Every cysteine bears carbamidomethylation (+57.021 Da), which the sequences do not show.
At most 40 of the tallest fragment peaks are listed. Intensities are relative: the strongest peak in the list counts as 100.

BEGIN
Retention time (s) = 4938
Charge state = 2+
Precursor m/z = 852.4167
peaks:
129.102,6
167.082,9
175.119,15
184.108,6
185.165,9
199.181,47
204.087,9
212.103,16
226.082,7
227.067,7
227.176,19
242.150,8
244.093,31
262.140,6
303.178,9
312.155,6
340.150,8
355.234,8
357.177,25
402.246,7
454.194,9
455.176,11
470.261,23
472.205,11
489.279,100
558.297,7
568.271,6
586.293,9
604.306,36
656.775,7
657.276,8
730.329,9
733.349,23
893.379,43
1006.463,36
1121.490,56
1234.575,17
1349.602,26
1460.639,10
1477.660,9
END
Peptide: IIQDIDLCEN[+0.9840]SVQR
ID confidence: almost certain
Mods: deamidation on N10
Monoisotopic mass: 1702.8196 Da
Source protein: Tumor necrosis factor receptor superfamily member 11B (TNFRSF11B, O00300)
Protein's organism: Homo sapiens
Measured neutral mass: 1702.819 Da
Explained peaks: y1 at 175.119, y2 at 303.178, y3 at 402.246, y4 at 489.279, y5 at 604.306, y6 at 733.349, y7 at 893.379, y8 at 1006.463, y9 at 1121.490, y10 at 1234.575, y11 at 1349.602, y12 at 1477.660, b2 at 227.176, b3 at 355.234, b4 at 470.261, y5-H2O at 586.293, y12-NH3 at 1460.639, y12-H2O 2+ at 730.329, a2 at 199.181, int IQ at 242.150, int QD at 244.093, int IQD at 357.177, int QDID at 472.205

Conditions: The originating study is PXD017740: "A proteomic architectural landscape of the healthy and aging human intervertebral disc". The biological material was derived from Homo sapiens. Conditions of this sample: material: intervertebral disc; extract: 4M guanidine hydrochloride extract, tryptic peptides; fraction: high pH reversed-phase fraction 2. Proteins were cut into peptides with trypsin. The fragmentation method was HCD, and the measurements were made on Orbitrap Fusion Lumos.